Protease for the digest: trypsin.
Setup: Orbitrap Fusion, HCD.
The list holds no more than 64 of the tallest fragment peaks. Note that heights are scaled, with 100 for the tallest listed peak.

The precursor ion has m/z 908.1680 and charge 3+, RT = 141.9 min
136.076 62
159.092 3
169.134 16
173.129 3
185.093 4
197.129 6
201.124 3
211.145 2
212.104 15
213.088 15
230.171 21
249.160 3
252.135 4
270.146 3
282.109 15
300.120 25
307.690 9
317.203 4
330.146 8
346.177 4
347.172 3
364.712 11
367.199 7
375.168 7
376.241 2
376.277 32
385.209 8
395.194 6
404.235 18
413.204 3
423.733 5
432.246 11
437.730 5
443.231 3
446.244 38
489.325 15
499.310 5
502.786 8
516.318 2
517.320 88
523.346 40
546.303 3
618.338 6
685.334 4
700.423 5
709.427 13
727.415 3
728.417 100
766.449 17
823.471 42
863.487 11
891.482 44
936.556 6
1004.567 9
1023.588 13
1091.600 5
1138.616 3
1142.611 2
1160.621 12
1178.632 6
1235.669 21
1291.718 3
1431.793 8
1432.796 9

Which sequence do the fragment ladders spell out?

Given a precursor m/z of 908.1680 and a charge of 3+, the neutral mass equals 2721.482 Da.

We read the y series from the C-terminus, starting from water plus a proton (19.018):
y1 376.277: +357.259 = K(+229.16)
y2 523.346: +147.069 = F
y3 709.427: +186.081 = W
y4 766.449: +57.022 = G
y5 823.471: +57.022 = G
y6 936.556: +113.085 = L/I
y7 1023.588: +87.032 = S
y8 1138.616: +115.028 = D
y9 1235.669: +97.053 = P
y11 1431.793: +196.124 = possibly P + V
MH+ minus the last y ion: 1290.70 = a gap (residues unknown)

b ladder, read from the N-terminal end, beginning with a proton (1.007):
b1 317.203: +316.196 = S with the terminal +229.16
b2 404.235: +87.032 = S
b3 517.320: +113.085 = L/I
b5 728.417: +211.097 = possibly N + P
b6 891.482: +163.065 = Y
b7 1004.567: +113.085 = L/I
b8 1091.600: +87.033 = S
b9 1178.632: +87.032 = S
b10 1291.718: +113.086 = L/I

Reading, N- to C-terminus: [+229.1629]-SSL{211.097}YLSSL{196.124}PDSLGGWFK[+229.1629] (unresolved stretches are given as masses). Mass does not tell L from I, so L stands for either.

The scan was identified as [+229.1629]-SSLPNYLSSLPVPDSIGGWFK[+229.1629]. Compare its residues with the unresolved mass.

PN weighs 211.096, for the gap of 211.097.
PV weighs 196.121, for the gap of 196.124.
The peptide's calculated mass is 2721.478 Da.

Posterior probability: 99%
Annotated peaks:
136.08: imm Y
159.09: imm W
169.13: int PV-CO
173.13: int SL-CO
185.09: int PD-CO
197.13: int PV
201.12: int SL
211.15: int LP
212.10: int PN
213.09: int PD
230.17: tag ion
282.11: int PDS-H2O
300.12: int PDS
317.20: b1
375.17: int PNY
376.24: a2
376.28: y1
385.21: int SSLP
404.24: b2
413.20: int PDSI
489.33: a3
499.31: b3-H2O
517.32: b3
523.35: y2
618.34: y9 2+
700.42: a5
709.43: y3
728.42: b5
766.45: y4
823.47: y5
863.49: a6
891.48: b6
936.56: y6
1004.57: b7
1023.59: y7
1091.60: b8
1138.62: y8
1160.62: b9-H2O
1178.63: b9
1235.67: y9
1291.72: b10
1431.79: y11
1432.80: y11 iso1